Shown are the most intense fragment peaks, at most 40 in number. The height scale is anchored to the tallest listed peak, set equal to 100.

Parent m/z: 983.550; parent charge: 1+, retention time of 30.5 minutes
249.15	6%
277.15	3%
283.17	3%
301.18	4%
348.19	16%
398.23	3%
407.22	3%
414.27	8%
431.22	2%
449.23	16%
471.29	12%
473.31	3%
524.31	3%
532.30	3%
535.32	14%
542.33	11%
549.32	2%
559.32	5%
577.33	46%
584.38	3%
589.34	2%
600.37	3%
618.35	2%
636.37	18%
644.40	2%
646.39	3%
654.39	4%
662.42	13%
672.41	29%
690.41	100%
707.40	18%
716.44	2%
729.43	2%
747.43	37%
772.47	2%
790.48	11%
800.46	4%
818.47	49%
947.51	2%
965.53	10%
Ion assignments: 407.22 is y4, 535.32 is y5 +K, 636.37 is y6 +T, 707.40 is y7 +A, 277.15 is b2 +YI, 348.19 is b3 +A, 449.23 is b4 +T, 577.33 is b5 +K, 690.41 is b6 +I, 747.43 is b7 +G, 818.47 is b8 +A, 618.35 is y6-H2O, 431.22 is b4-H2O, 559.32 is b5-H2O, 672.41 is b6-H2O, 729.43 is b7-H2O, 800.46 is b8-H2O, 249.15 is a2, 662.42 is a6, 790.48 is a8, 965.53 is precursor-H2O, 301.18 is internal-ATK, 414.27 is internal-IATK
Match: YIATKIGAF
Confidence: high, 99%
Modifications: none
Formula: C48H74N10O12
Theoretical neutral mass: 982.5488 Da
Share of listed intensity explained: 87%
Cleavages seen: 7 of 8
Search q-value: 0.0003

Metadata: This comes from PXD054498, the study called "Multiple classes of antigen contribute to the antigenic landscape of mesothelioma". This one is from Homo sapiens. The sample: material: pleural effusion cells; clinical group: epithelioid malignant pleural mesothelioma; extract: HLA class I peptides (W6/32 immunoprecipitation). The samples were not digested with a protease. Acquisition instrument: Bruker Daltonics timsTOF series.